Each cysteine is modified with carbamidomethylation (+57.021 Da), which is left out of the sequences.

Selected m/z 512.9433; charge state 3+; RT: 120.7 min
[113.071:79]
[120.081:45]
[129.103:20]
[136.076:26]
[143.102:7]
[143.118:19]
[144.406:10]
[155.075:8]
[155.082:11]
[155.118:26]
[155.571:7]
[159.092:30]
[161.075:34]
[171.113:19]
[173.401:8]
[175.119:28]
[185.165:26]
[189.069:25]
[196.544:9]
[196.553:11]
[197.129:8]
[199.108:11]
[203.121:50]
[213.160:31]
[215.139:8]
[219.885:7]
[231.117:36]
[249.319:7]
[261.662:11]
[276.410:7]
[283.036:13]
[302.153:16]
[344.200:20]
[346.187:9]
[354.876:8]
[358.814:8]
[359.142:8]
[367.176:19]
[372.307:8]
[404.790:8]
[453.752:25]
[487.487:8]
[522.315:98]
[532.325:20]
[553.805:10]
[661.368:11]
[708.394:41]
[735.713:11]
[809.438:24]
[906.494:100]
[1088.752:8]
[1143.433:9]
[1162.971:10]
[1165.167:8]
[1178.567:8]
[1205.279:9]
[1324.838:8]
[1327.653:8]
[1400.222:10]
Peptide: GMIVMVPTWPLHR (99%)
PTMs: none | Monoisotopic mass: 1535.8105 Da | Error: -1.6 ppm | Cleavages seen: 7 of 12 | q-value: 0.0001 | Species: Sparus aurata | Precursor neutral mass: 1535.808 Da | Residues whose order the peaks leave open: G1-M2, V4-V6, P10-H12
Matched peaks: 159.09 immonium W, 161.08 a_2, 175.12 y_1, 189.07 b_2, 261.66 y_4(2+), 302.15 b_3, 344.20 MIV internal, 346.19 y_5-17(2+), 453.75 y_7(2+), 522.32 y_4, 708.39 y_5, 809.44 y_6, 906.49 y_7

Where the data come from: Sample: Sparus aurata. Experimental condition: material: liver; trial: net handling; time: 45 days. The proteins were cleaved with trypsin. MS used: Q Exactive.